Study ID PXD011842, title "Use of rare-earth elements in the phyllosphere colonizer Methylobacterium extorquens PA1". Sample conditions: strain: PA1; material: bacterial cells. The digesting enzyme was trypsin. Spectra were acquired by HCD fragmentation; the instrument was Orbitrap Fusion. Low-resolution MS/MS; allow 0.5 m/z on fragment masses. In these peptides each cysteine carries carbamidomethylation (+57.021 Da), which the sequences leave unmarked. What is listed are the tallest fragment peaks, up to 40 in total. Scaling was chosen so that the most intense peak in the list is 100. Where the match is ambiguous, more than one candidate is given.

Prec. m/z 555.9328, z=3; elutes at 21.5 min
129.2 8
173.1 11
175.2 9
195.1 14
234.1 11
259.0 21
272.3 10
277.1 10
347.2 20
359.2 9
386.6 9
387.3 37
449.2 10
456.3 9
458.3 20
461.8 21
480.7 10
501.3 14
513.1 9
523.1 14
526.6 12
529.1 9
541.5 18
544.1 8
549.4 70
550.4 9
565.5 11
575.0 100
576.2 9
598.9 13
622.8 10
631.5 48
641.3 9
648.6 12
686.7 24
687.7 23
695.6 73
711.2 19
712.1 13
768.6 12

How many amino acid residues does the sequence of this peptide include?
Number of residues: 15.

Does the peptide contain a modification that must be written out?
Yes. Modification(s): oxidation on M2.

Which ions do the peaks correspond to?
ion	m/z
y1	175.2
y3	347.2
y5	549.4
y11(2+)	575.0
y12(2+)	631.5
y13(2+)	695.6
b2	277.1
b13(2+)	711.2
b2-18	259.0
b3-18	387.3
y5 13C	550.4

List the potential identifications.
{"EM(+15.99)QLGRGETVSDTAR": "secure, 99%"}